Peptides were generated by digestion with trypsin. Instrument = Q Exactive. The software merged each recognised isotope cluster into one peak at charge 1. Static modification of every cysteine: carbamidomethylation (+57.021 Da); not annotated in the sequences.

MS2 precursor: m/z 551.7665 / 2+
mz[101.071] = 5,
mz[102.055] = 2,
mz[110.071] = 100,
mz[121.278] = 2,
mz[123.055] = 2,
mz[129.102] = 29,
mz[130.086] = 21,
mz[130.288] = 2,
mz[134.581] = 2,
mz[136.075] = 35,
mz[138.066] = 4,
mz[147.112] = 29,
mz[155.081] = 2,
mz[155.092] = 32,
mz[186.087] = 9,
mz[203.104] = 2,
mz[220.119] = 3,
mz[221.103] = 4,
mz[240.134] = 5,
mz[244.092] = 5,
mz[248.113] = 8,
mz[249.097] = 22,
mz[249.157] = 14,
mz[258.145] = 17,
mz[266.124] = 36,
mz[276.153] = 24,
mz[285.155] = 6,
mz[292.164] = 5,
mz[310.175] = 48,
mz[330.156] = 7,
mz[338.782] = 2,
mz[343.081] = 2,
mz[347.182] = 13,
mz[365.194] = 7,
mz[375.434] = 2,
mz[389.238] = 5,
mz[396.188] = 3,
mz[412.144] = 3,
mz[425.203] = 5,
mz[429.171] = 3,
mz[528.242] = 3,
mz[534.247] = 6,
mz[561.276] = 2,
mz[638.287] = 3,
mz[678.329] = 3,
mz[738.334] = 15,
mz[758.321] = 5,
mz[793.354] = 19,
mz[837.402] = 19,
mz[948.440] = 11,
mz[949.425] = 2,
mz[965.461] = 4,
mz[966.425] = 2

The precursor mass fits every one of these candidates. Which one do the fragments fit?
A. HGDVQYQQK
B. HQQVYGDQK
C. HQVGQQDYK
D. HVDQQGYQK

HQVGQQDYK (C). Matched fragment ions of the b and y series: 2 for A, 4 for B, 10 for C and 2 for D.

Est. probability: 99%
Peak identities: 101.071 is imm Q | 110.071 is imm H | 129.102 is y1-H2O | 130.086 is y1-NH3 | 136.075 is imm Y | 147.112 is y1 | 186.087 is internal GQ | 244.092 is internal QD | 248.113 is b2-H2O | 249.097 is b2-NH3 | 266.124 is b2 | 285.155 is internal QVG | 292.164 is y2-H2O | 310.175 is y2 | 347.182 is b3-H2O | 365.194 is b3 | 425.203 is y3 | 429.171 is internal GQQD | 678.329 is b6 | 738.334 is y6 | 793.354 is b7 | 837.402 is y7 | 948.440 is y8-NH3 | 965.461 is y8